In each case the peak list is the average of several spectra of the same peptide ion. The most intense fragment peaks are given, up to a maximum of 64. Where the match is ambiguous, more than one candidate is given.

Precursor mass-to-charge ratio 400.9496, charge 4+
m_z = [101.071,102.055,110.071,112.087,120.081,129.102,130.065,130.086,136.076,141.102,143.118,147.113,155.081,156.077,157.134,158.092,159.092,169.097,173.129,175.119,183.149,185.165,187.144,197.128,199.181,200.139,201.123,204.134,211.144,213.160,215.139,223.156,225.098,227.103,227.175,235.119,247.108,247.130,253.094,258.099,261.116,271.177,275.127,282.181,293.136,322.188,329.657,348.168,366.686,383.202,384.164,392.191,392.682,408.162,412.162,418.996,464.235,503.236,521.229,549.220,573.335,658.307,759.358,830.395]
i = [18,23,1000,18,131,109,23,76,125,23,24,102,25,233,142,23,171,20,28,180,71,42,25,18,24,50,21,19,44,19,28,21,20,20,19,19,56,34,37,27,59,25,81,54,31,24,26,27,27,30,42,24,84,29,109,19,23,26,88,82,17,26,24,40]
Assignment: Q(-17.03)YHHPLAIHLDHH (0.99)
PTMs: cyclisation to pyroglutamate on Q1 | Monoisotopic mass: 1599.7695 Da | Bond coverage: 8 of 12 | Species: Escherichia coli | Order taken from the database: Q1-H3, P5-L6, H9-L10
Interpreted peaks:
  110.071 H immonium
  136.076 Y immonium
  156.077 y1
  183.149 int. PL-CO
  211.144 int. PL
  225.098 int. DH-CO
  235.119 int. HP
  247.108 a2
  253.094 int. DH
  275.127 y2-H2O
  282.181 int. PLA
  293.136 y2
  322.188 int. AIH
  329.657 y5^2
  384.164 a3
  408.162 y3
  412.162 b3
  503.236 y4-H2O
  521.229 a4
  549.220 b4
  658.307 y5
  759.358 b6
  830.395 b7

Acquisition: Material from Escherichia coli was analysed. MS2 fragmentation method: HCD.